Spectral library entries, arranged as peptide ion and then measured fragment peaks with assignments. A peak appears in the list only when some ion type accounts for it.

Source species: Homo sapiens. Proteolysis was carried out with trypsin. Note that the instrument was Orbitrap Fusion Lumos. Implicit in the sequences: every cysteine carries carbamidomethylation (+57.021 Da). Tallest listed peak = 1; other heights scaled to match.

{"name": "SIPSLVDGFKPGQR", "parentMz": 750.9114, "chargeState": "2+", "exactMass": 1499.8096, "mz": [650.854,904.466,173.128,789.438,457.252,1003.531,1300.699,280.165,298.177,512.271,185.091,585.346,602.329,1116.619,1203.644,175.119,397.244,558.813,201.123,167.081,502.268,367.195,732.419], "I": [1.00,0.48,0.47,0.47,0.38,0.34,0.33,0.20,0.20,0.17,0.15,0.14,0.13,0.13,0.12,0.09,0.09,0.09,0.08,0.07,0.07,0.06,0.06], "assignment": ["y12++","y8","a2","y7","y4","y9","y12","b3-H2O","b3","int PSLVD","int PS","y5","y11++","y10","y11","y1","int PSLV","y10++","b2","int PS-H2O","y9++","b4-H2O","y6"]}
Reliability: almost certain

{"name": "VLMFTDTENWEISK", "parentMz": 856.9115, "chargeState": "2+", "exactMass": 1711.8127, "mz": [213.159,185.164,1222.556,1369.621,234.144,1121.509,776.390,1006.479,1500.666,347.228,476.272,905.444,301.130,147.113], "I": [1.00,0.84,0.54,0.40,0.36,0.30,0.27,0.23,0.18,0.16,0.14,0.13,0.10,0.10], "assignment": ["b2","a2","y10","y11","y2","y9","y6","y8","y12","y3","y4","y7","int NW","y1"]}
Reliability: almost certain

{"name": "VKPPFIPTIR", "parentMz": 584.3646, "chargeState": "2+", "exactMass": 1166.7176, "mz": [470.784,940.560,843.505,422.257,486.303,175.118,120.080,746.450,599.388,199.107,245.127], "I": [1.00,0.34,0.30,0.22,0.13,0.12,0.11,0.07,0.06,0.05,0.05], "assignment": ["y8++","y8","y7","y7++","y4","y1","imm(F)","y6","y5","int PT","int PF"]}
Reliability: almost certain

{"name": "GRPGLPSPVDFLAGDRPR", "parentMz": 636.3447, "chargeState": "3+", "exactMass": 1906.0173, "mz": [214.639,976.520,847.453,466.259,713.874,197.102,665.370,654.333,214.129,1480.760,1479.756,671.356,931.507,1123.590,175.118,630.675,583.294,272.171,600.320,481.288,312.155,647.362,428.272,488.762,784.435,818.430], "I": [1.00,0.99,0.96,0.86,0.66,0.59,0.50,0.50,0.48,0.46,0.45,0.39,0.27,0.27,0.25,0.24,0.23,0.23,0.22,0.22,0.21,0.16,0.16,0.16,0.16,0.16], "assignment": ["y3++","b10","y16++","y8++","y13++","b2-NH3","b7","y6-NH3","b2","b15 13C","b15","y6","y8","b11","y1","precursor-NH3+++","y5-NH3","y2","y5","b5","int PVD","b7-H2O","y3","b10++","y7","b16++"]}
Reliability: almost certain

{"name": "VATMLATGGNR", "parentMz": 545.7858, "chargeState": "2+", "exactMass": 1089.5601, "mz": [575.290,688.373,504.252,920.461,819.413,272.160,171.112,403.204,254.150,143.117,205.100,233.095,991.498,346.179,175.119,417.217,385.192,487.243,537.276,557.279,451.728,498.275,670.361,536.781], "I": [1.00,0.85,0.50,0.44,0.34,0.29,0.27,0.26,0.18,0.17,0.16,0.15,0.13,0.10,0.10,0.09,0.08,0.08,0.07,0.07,0.05,0.05,0.05,0.04], "assignment": ["y6","b7","y5","y9","y8","b3","b2","b4","b3-H2O","a2","int TM-CO","int TM","y10","y3","y1","int ATML","b4-H2O","y10-H2O++","precursor-NH3++","y6-H2O","y9-H2O++","b5-H2O","b7-H2O","precursor-H2O++"]}
Reliability: almost certain